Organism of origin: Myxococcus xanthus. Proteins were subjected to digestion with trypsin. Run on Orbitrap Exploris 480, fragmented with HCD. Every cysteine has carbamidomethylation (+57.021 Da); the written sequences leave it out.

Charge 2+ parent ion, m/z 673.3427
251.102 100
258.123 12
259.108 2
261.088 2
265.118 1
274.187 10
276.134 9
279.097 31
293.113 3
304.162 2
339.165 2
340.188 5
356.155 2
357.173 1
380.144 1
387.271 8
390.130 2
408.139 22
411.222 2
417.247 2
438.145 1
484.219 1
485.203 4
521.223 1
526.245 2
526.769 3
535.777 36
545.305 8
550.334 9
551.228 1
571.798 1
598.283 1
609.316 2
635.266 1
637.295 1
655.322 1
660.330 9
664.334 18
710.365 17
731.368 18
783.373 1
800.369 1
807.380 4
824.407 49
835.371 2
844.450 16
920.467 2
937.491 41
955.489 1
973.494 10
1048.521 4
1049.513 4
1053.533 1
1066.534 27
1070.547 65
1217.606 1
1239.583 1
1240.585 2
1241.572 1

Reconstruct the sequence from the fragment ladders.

The precursor at m/z 673.3427 with charge 2+ has a neutral mass of 1344.671 Da.

The y ions, taken from the C-terminus, build up from water plus a proton (19.018):
y2 304.162: +285.144 = a gap that could be E + R, or V + W
y3 417.247: +113.085 = L/I
y4 545.305: +128.058 = Q
y5 660.330: +115.025 = D
y6 731.368: +71.038 = A
y7 844.450: +113.082 = L/I
y8 973.494: +129.044 = E
y9 1070.547: +97.053 = P
y10 1217.606: +147.059 = F
Going from the last y ion to the whole peptide (MH+): 128.07 = Q

Reading, N- to C-terminus: QFPELADQL<285.144> (unresolved stretches are given as masses). L = Leu or Ile.

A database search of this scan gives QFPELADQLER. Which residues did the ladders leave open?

285.144 = ER (calculated 285.144)
The peptide's calculated mass is 1344.667 Da.

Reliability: confident, 99%
Fragment matches: {"258.123": "b2-H2O", "259.108": "b2-NH3", "276.134": "b2", "304.162": "y2", "340.188": "int. PEL", "411.222": "int. PELA", "417.247": "y3", "484.219": "b4-H2O", "485.203": "b4-NH3", "526.769": "y9-H2O++", "535.777": "y9++", "545.305": "y4", "598.283": "b5-NH3", "609.316": "y10++", "660.330": "y5", "664.334": "precursor-H2O++", "731.368": "y6", "783.373": "b7-H2O", "844.450": "y7", "955.489": "y8-H2O", "973.494": "y8", "1070.547": "y9", "1217.606": "y10"}
Looks chimeric with: DYELNCYLVR [z=2] - y2 274.187, b2 279.097, y3 387.271, b3 408.139, b4 521.223, y4 550.334, b5 635.266, y5 710.365, y6 824.407, y7 937.491, y8 1066.534